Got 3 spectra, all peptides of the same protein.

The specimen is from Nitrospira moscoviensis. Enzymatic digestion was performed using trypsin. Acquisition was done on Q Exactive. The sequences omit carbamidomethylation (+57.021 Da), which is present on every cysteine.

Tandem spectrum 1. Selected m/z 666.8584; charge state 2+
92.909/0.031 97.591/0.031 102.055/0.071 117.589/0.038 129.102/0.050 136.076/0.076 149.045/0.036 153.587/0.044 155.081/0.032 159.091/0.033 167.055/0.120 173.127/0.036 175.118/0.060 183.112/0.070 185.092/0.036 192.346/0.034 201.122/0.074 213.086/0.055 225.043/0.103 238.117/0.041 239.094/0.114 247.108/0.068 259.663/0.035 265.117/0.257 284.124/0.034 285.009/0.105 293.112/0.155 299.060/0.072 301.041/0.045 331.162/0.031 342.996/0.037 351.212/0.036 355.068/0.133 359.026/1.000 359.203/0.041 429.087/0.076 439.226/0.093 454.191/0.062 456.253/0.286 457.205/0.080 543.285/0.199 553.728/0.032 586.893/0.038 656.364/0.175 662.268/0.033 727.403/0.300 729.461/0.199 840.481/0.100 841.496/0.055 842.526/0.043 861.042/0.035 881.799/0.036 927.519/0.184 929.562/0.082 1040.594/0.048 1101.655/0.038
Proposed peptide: EYLSLALSPPRS (99%)
Annotation: a1 102.055; immonium Y 136.076; a2 265.117; b2 293.112; internal-PPR 351.212; y3 359.203; y4-NH3 439.226; y4 456.253; y5 543.285; y6 656.364; y7 727.403; y8 840.481; y9 927.519; y10 1040.594

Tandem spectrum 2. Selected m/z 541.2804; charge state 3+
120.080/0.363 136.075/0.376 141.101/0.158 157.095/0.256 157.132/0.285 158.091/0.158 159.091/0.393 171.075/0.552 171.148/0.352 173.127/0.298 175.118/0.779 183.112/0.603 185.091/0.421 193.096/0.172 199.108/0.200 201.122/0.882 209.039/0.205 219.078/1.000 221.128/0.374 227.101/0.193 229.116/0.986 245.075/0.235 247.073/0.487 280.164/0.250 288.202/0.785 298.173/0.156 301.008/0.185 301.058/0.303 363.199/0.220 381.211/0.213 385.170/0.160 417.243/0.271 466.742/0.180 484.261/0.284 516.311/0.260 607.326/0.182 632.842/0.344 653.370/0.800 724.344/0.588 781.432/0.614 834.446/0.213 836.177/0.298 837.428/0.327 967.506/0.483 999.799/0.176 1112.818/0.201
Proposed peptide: LDEPSLWQHVEIR (99%)
Annotation: internal-PS-CO 157.095; y1-NH3 158.091; immonium W 159.091; y1 175.118; internal-PS 185.091; internal-EP-CO 199.108; a2 201.122; internal-EP 227.101; b2 229.116; internal-DE 245.075; internal-PSL-H2O 280.164; y2 288.202; internal-PSL 298.173; y3 417.243; y7++ 484.261; y4 516.311; y10++ 632.842; y5 653.370; y6 781.432; y7 967.506

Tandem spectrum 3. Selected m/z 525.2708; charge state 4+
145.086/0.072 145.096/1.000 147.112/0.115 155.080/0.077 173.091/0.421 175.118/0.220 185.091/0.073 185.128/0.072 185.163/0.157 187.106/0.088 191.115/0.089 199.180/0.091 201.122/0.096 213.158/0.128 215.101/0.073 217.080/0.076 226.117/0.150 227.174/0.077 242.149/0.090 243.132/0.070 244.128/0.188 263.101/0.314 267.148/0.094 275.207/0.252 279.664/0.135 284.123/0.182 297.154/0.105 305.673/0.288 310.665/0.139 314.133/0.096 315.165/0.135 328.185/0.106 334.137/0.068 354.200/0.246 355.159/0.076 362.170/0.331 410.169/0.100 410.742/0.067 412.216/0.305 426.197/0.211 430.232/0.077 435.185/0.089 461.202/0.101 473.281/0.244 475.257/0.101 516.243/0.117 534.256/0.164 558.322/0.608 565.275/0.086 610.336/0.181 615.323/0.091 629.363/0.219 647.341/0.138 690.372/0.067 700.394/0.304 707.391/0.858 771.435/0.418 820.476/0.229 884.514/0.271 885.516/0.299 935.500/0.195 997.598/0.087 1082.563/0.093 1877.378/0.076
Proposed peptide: LQDKAPSEFFDLPHGLQR (99%)
Annotation: y1 175.118; b2 242.149; y5++ 305.673; internal-PSE 314.133; internal-DKA 315.165; y6++ 354.200; internal-FFD 410.169; y7++ 410.742; internal-DKAP 412.216; internal-PSEF 461.202; y4 473.281; y5 610.336; y10++ 615.323; y6-NH3 690.372; y6 707.391; y7 820.476; y8 935.500; y9 1082.563

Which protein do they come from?
Novel STAND NTPase 5 domain-containing protein (NITMOv2_0746, A0A0K2G995).

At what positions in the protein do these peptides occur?
LDEPSLWQHVEIR (221-233), LQDKAPSEFFDLPHGLQR (536-553), EYLSLALSPPRS (825-836).

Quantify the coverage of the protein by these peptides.
covered=43; length=836 residues; coverage=5%